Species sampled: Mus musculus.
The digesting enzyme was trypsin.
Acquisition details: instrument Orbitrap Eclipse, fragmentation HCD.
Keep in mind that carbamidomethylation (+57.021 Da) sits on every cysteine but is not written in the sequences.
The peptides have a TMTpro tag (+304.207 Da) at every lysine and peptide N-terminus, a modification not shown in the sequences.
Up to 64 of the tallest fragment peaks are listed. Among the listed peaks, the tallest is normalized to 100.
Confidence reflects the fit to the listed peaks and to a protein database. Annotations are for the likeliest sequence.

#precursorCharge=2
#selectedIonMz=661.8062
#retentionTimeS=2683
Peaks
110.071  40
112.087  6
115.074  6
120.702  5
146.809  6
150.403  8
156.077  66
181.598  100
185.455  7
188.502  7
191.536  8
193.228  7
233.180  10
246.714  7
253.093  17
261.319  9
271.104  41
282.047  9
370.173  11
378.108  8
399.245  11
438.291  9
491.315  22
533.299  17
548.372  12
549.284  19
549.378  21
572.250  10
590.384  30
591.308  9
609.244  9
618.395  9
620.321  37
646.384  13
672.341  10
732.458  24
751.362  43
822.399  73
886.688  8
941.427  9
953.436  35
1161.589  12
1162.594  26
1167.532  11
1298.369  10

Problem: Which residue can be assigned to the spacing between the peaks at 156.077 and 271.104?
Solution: The observed gap, 115.027, agrees with the residue mass of aspartate (D), 115.027.

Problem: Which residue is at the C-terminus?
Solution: H, that is, histidine.

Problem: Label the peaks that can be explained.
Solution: 156.08 -> y(1), 271.10 -> y(2), 370.17 -> y(3), 572.25 -> y(5), 549.28 -> b(2), 620.32 -> b(3), 751.36 -> b(4), 822.40 -> b(5), 953.44 -> b(6), 1167.53 -> b(8), 253.09 -> y(2)-H2O, 110.07 -> immonium H

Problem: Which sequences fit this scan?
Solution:
1. EDAMAMVDH [99%]

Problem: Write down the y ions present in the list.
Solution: y1, y2, y3 and y5.

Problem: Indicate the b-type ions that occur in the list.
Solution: b2, b3, b4, b5, b6 and b8.